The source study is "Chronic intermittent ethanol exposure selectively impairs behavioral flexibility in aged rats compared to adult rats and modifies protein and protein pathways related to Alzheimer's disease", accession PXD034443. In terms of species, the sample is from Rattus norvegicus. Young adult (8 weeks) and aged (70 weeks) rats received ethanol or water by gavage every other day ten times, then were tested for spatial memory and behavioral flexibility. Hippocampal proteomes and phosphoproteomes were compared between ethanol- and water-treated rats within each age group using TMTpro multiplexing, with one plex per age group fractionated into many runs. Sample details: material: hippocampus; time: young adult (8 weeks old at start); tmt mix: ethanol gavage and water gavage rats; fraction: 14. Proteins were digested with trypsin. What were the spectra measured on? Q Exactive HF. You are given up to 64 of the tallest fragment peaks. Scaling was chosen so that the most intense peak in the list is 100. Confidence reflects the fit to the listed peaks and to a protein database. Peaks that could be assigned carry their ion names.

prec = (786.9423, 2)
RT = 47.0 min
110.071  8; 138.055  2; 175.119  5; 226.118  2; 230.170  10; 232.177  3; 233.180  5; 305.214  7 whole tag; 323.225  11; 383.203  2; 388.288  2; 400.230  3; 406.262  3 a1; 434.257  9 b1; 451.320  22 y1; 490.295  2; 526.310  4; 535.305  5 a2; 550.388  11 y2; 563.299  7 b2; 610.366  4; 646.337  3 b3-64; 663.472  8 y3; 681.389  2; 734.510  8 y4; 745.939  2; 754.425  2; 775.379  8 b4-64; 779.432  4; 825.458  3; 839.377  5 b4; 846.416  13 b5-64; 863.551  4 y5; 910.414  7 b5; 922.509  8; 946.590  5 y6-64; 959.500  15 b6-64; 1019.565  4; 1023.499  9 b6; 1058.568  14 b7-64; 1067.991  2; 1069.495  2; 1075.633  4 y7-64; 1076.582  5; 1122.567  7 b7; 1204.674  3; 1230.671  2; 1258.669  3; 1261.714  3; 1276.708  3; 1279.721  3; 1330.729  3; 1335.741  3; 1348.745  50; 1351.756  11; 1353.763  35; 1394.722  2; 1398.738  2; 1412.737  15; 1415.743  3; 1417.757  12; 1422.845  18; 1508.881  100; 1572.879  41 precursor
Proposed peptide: [TMTpro]-EEM[Oxidation]EALVK[TMTpro]
Conf.: 99%
Other candidates: nothing close
Elemental formula: C56[13C]14H119N11[15N]4O22S | Precursor error: -1.6 ppm | Matched intensity: 37% | Backbone bonds with an ion: 7 of 7 | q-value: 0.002 | Observed mass: 1571.870 Da | Peptide ends: one end was not made by the enzyme | Stretches of unproven order: none